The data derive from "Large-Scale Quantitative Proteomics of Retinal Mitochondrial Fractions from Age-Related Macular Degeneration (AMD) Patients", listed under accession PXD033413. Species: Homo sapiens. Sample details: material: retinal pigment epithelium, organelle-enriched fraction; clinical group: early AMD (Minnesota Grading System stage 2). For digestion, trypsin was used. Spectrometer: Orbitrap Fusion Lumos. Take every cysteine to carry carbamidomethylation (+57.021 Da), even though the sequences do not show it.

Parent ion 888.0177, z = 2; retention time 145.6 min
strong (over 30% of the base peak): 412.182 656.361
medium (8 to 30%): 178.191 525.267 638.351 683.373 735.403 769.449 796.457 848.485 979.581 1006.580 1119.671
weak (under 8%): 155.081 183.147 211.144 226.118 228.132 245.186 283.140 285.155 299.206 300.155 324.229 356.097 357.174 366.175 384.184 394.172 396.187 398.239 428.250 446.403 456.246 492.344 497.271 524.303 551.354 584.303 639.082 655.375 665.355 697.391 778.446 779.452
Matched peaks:
155.081 → PG internal
183.147 → IP-CO internal
211.144 → IP internal
226.118 → PGA internal
228.132 → VQ internal
245.186 → y2
283.140 → PGAG internal
285.155 → GVQ internal
300.155 → b3
324.229 → IPL internal
357.174 → b4
412.182 → PGAGE internal
428.250 → a5
456.246 → b5
525.267 → PGAGEI internal
584.303 → b6
638.351 → y7-H2O
655.375 → a7
656.361 → y7
665.355 → b7-H2O
683.373 → b7
769.449 → y8
778.446 → b8-H2O
796.457 → b8
979.581 → y10
1006.580 → b10
1119.671 → b11
Hits:
* GIEGVQVIPLIPGAGEII	confident, 99%
Modifications: none | Elemental formula: C82H139N19O24 | Precursor error: -1.8 ppm | Protein's organism: Homo sapiens | Peptide ends: one end was not made by the enzyme | Residues whose order the peaks leave open: G1-E3, P9-L10, P12-E16